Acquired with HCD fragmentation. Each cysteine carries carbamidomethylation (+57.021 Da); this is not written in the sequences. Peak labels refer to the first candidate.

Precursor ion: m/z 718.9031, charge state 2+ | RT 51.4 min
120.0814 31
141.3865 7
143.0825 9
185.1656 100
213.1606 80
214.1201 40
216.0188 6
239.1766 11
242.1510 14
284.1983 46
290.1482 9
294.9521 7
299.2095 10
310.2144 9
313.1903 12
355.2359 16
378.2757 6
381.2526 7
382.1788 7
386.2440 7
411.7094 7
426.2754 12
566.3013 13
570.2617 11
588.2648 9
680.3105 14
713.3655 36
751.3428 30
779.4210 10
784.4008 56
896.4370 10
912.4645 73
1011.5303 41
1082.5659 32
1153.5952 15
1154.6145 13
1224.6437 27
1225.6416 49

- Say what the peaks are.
  imm(F) 120.08, int. AA 143.08, a2 185.17, b2 213.16, int. AAA 214.12, int. VAA 242.15, b3 284.20, y2 290.15, int. VAAA 313.19, b4 355.24, int. AFY 382.18, b5 426.28, y4 566.30, y5 713.37, y6 784.40, y7 912.46, y8 1011.53, y9 1082.57, y10 1153.60, y11 1224.64

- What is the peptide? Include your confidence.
  LVAAAVQAFYLRD (prob. 99%)

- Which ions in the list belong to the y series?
  y2, y4, y5, y6, y7, y8, y9, y10 and y11.

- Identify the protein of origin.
  Protein ecdysoneless homolog (ECD, O95905), residues 227 to 239.